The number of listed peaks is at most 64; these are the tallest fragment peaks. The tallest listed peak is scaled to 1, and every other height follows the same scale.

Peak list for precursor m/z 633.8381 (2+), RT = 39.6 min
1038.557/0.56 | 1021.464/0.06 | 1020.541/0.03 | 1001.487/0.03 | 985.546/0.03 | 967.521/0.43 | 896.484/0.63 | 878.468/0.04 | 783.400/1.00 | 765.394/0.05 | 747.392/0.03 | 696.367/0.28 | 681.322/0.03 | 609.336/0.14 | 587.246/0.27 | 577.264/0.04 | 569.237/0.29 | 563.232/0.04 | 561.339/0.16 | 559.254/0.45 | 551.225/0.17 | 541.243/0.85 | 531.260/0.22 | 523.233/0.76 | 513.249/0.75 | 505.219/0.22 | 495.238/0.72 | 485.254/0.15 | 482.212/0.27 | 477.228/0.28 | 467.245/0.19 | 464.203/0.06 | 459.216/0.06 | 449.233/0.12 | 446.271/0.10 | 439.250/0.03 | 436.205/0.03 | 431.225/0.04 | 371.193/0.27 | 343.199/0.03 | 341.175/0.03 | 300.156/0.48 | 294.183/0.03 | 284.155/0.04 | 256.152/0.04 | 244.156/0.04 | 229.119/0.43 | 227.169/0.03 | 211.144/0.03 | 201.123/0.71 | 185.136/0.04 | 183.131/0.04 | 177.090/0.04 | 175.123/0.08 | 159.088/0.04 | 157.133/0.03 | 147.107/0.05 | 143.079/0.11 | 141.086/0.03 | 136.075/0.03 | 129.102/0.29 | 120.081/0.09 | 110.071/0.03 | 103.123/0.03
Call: DIAALSSYGTIR (99%)
Modified residues: none
Chemical formula: C55H91N15O19
Theoretical neutral mass: 1265.6616 Da
Bond coverage: 7 of 11
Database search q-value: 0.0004
Specificity: one end was not made by the enzyme
Stretches of unproven order: D1-I2, G9-R12
Annotated peaks:
ion	m/z
y7	783.400
a2	201.123
y8	896.484
y10	1038.557
b3	300.156
b2	229.119
y9	967.521
y6	696.367
b4	371.193
y5	609.336
y4	446.271
y7-18	765.394
y8-18	878.468
imm Y	136.075
y10-18	1020.541
a4	343.199

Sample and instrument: Digestion: trypsin.